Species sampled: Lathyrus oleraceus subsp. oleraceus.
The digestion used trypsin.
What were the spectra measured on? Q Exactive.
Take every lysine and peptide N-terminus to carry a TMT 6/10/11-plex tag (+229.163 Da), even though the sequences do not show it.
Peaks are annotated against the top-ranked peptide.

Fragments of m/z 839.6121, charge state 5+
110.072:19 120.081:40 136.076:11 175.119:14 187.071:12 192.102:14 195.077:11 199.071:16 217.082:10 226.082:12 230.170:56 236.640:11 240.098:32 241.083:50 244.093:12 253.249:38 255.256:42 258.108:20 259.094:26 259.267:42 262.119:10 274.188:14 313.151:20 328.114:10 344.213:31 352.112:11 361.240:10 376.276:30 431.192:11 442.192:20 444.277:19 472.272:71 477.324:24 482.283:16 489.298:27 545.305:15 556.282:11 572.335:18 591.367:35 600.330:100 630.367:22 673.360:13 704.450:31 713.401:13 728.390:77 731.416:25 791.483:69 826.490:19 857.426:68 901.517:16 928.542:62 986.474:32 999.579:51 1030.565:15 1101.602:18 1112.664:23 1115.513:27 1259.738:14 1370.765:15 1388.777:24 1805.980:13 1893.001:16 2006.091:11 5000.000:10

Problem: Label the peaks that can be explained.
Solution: 110.07 = H immonium, 120.08 = F immonium, 187.07 = internal EG, 199.07 = internal ES-H2O, 217.08 = internal ES, 226.08 = internal NE-H2O, 230.17 = intact tag, 240.10 = internal QE-H2O, 241.08 = internal EE-H2O, 244.09 = internal NE, 258.11 = internal QE, 259.09 = internal EE, 262.12 = internal FN, 344.21 = b2, 376.28 = y1, 444.28 = a3, 472.27 = b3, 477.32 = y2, 572.34 = a4, 591.37 = y3, 600.33 = b4, 630.37 = y9^2+, 704.45 = y4, 728.39 = b5, 791.48 = y5, 857.43 = b6, 928.54 = y6, 986.47 = b7, 999.58 = y7, 1112.66 = y8, 1115.51 = b8, 1259.74 = y9, 1370.77 = y10-H2O, 1388.78 = y10, 1805.98 = y14, 1893.00 = y15, 2006.09 = y16

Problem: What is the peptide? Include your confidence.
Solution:
1. GGQQQEEESEEQNEGNSVLSGFNVEFLAHSLNTK	99%

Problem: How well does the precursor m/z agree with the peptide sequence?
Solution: Calculated m/z: 839.6111; error: +1.2 ppm.

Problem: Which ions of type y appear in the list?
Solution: y1, y2, y3, y4, y5, y6, y7, y8, y9, y10, y14, y15 and y16.